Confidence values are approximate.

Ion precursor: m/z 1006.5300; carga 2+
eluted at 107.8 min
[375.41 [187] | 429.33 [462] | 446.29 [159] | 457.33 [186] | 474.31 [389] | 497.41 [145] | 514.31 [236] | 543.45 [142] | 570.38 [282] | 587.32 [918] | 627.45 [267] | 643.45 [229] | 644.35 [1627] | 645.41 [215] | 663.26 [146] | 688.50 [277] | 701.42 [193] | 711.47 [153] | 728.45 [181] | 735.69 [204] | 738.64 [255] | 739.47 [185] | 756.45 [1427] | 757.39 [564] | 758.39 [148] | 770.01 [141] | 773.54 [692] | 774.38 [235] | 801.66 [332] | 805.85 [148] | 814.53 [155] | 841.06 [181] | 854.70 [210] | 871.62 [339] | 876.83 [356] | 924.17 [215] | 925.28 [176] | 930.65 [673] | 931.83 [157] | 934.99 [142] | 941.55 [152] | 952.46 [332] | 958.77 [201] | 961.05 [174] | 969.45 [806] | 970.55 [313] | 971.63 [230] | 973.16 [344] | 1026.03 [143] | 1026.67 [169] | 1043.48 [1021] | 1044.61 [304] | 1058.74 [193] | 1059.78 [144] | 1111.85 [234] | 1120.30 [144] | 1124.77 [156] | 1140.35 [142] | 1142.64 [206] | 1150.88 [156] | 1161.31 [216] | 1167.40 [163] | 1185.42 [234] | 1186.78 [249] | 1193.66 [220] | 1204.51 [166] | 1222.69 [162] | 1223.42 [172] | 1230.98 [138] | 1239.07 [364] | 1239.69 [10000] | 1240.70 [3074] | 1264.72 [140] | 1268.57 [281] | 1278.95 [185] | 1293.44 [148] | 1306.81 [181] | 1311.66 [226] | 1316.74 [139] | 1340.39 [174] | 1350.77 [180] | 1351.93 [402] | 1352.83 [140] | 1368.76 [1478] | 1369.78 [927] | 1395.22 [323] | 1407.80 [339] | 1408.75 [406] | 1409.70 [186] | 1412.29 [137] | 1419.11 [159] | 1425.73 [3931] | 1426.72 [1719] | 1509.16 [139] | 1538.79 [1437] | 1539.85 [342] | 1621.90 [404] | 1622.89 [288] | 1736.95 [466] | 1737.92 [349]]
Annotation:
ion	m/z
y8	871.62
y9 +D(cam)	1043.48
y10 +V	1142.64
y11 +P	1239.69
y13 +GE	1425.73
y14 +L	1538.79
b4	474.31
b7 +LGE	773.54
b9 +PV	969.45
b15	1621.90
b16 +D	1736.95
b6-NH3	627.45
b7-NH3	756.45
b9-NH3	952.46
y5 or b5	587.32
y6 or b6	644.35
b12 or y12	1368.76
b7 M+1	774.38
b9 M+1	970.55
y9 M+1	1044.61
y11 M+1	1240.70
y13 M+1	1426.72
y14 M+1	1539.85
b15 M+1	1622.89
b16 M+1	1737.92
Call: IFNVLGEPVD(cam)NLGPVDTR
Assignment confidence: about even
Lower-ranked matches: IFNVLGEPVDNLGPVD(cam)TR (less likely)
Precursor neutral mass: 2011.045 Da

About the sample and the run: The sample was taken from Arabidopsis thaliana. Enzyme: trypsin. Instrument and fragmentation method: LTQ Orbitrap Velos, CID. Fragment m/z values are accurate only to about 0.5.